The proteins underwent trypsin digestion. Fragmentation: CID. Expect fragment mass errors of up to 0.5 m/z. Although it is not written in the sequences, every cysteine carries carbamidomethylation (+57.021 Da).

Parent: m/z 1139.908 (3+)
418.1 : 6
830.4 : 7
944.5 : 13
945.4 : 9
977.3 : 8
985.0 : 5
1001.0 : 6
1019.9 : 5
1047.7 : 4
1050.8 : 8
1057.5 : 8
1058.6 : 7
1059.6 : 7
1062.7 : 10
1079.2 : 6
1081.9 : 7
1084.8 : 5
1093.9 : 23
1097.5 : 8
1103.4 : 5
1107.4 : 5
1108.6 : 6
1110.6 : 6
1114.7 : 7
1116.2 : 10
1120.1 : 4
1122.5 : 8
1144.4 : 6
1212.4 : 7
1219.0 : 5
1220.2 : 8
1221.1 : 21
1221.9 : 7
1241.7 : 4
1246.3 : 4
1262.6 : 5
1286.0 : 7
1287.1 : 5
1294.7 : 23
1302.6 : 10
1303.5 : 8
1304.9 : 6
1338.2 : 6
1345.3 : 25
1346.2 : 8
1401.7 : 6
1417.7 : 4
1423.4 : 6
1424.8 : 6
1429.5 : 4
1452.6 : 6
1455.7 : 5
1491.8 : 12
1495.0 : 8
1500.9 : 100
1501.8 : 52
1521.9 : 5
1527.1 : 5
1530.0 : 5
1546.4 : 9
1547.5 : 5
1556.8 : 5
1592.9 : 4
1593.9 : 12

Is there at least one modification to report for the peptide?
None.

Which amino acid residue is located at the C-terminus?
That is arginine (R).

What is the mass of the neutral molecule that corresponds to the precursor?
With 1.00728 as the proton mass, (m/z − 1.00728) × 3 = 3416.702 Da.

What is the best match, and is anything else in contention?
MTGQPTITFPISHTMLDEDGTSLNSSILAALR
Confidence: 99%
Close rivals: none

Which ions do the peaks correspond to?
418.1 b4, 944.5 y9, 945.4 y9+i, 977.3 b9, 1057.5 y10, 1062.7 y30^3, 1116.2 y21^2, 1144.4 y11, 1221.1 y23^2, 1294.7 y24^2 or b24^2, 1302.6 y13, 1303.5 y13+i, 1338.2 b25^2, 1345.3 y25^2, 1401.7 y26^2, 1417.7 y14, 1491.8 y28-H2O^2, 1495.0 b28^2, 1500.9 y28^2